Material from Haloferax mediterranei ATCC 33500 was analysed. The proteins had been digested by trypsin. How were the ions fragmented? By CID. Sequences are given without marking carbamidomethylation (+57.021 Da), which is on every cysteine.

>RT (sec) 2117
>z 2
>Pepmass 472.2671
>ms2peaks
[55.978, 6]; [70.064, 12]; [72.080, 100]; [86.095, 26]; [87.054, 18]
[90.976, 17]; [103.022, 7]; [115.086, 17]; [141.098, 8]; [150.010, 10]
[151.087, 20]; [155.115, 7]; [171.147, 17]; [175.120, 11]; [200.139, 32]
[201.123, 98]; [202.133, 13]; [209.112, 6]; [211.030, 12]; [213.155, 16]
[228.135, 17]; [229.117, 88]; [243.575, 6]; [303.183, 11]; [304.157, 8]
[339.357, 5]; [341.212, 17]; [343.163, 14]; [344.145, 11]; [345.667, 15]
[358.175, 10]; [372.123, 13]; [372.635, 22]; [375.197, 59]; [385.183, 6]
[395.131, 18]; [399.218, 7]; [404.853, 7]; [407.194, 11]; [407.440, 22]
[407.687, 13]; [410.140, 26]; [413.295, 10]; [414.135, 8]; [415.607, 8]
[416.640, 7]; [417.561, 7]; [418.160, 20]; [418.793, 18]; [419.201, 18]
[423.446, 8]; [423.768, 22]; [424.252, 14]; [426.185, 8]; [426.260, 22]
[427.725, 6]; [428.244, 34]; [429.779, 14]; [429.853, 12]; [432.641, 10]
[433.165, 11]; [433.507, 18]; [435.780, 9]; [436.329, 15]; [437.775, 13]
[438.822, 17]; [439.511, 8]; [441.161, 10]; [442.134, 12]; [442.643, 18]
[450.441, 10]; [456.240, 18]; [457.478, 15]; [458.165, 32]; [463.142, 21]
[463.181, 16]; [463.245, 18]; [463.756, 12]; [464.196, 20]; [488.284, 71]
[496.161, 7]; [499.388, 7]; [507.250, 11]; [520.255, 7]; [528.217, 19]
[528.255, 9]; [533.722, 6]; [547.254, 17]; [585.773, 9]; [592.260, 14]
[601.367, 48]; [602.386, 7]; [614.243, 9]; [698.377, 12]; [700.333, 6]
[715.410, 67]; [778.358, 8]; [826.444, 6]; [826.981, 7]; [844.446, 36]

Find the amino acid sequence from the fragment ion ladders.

Precursor: m/z 472.2671; charge: 2+; neutral mass: 942.520 Da.

In the y series, reading runs from the C-terminus and begins at water plus a proton (19.018):
y1 175.120: +156.102 = R
y2 304.157: +129.037 = E
y3 375.197: +71.040 = A
y4 488.284: +113.087 = L/I
y5 601.367: +113.083 = L/I
y6 715.410: +114.043 = N
y7 844.446: +129.036 = E
Gap between the last y ion and the whole peptide (MH+): 99.08 = V

b series, N-terminal residue first, counted from a proton (1.007):
b2 229.117: +228.110 = a gap that may be D + L/I, or E + V, or M + P (this step gives no order)
b3 343.163: +114.046 = N
b4 456.240: +113.077 = L/I

Sequence matched: VENIIAER (theoretical mass 942.513 Da). These steps cannot tell L from I.

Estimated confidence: almost certain, 99%
Annotation: y1 (175.120) | y2 (304.157) | y3 (375.197) | y4 (488.284) | y5 (601.367) | y6 (715.410) | y7 (844.446) | b2 (229.117) | b3 (343.163) | b4 (456.240) | y3-NH3 (358.175) | y6-NH3 (698.377) | y7-H2O (826.444) | a2 (201.123) | prec-NH3++ (463.756) | imm(V) (72.080) | imm(L/I) (86.095) | imm(N) (87.054)